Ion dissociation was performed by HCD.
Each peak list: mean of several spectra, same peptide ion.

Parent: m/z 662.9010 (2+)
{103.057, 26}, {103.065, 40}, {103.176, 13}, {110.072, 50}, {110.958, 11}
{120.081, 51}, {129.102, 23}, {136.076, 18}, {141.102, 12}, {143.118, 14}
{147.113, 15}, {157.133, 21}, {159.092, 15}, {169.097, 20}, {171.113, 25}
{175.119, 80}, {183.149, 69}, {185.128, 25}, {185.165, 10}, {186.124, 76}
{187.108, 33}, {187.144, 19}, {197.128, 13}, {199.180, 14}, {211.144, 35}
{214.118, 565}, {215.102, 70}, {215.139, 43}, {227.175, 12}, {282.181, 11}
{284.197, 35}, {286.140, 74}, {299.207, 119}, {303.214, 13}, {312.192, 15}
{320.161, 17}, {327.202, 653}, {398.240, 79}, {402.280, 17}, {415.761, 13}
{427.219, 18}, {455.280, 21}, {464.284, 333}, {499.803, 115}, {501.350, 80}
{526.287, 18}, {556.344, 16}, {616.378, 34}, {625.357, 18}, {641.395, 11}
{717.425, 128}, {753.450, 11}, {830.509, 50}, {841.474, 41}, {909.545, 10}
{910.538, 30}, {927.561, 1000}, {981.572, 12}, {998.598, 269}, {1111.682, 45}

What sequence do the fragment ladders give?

Precursor m/z 662.9010, charge 2+, neutral mass 1323.787 Da.

y ions read from the C-terminal end; the starting point is water plus a proton (19.018):
y1 175.119: +156.101 = R
y2 303.214: +128.095 = K
y3 402.280: +99.066 = V
y4 501.350: +99.070 = V
y5 616.378: +115.028 = D
y6 717.425: +101.047 = T
y7 830.509: +113.084 = L/I
y8 927.561: +97.052 = P
y9 998.598: +71.037 = A
y10 1111.682: +113.084 = L/I
The last y ion falls 213.11 short of MH+, which corresponds to a gap that fits G + R, or N + V (order open)

The b ions, taken from the N-terminus, build up from a proton (1.007):
b2 214.118: +213.111 = a gap that fits G + R, or N + V (order open)
b3 327.202: +113.084 = L/I
b4 398.240: +71.038 = A

Reading, N- to C-terminus: (213.111 Da)LAPLTDVVKR (unresolved stretches are given as masses). Read L as L or I.

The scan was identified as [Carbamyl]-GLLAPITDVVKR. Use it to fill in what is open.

[Carbamyl]-GL accounts for the 213.111 gap (calc. 213.111).
Whole peptide: calculated 1323.787 Da, measured 1323.787.

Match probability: 99%
Identified fragments: 141.102 = internal AP-CO, 157.133 = internal LA-CO, 169.097 = internal AP, 175.119 = y(1), 183.149 = internal PI-CO, 185.128 = internal LA, 186.124 = a(2), 187.108 = internal DV-CO, 187.144 = internal IT-CO, 197.128 = internal IT-H2O, 199.180 = internal LL-CO, 211.144 = internal PI, 214.118 = b(2), 215.102 = internal DV, 215.139 = internal IT, 227.175 = internal LL, 282.181 = internal LAP, 299.207 = a(3), 303.214 = y(2), 312.192 = internal PIT, 327.202 = b(3), 398.240 = b(4), 402.280 = y(3), 415.761 = y(7)^2+, 427.219 = internal PITD, 455.280 = y(8)-H2O^2+, 464.284 = y(8)^2+, 499.803 = y(9)^2+, 501.350 = y(4), 526.287 = internal PITDV, 556.344 = y(10)^2+, 616.378 = y(5), 625.357 = internal PITDVV, 717.425 = y(6), 830.509 = y(7), 909.545 = y(8)-H2O, 910.538 = y(8)-NH3, 927.561 = y(8), 981.572 = y(9)-NH3, 998.598 = y(9), 1111.682 = y(10)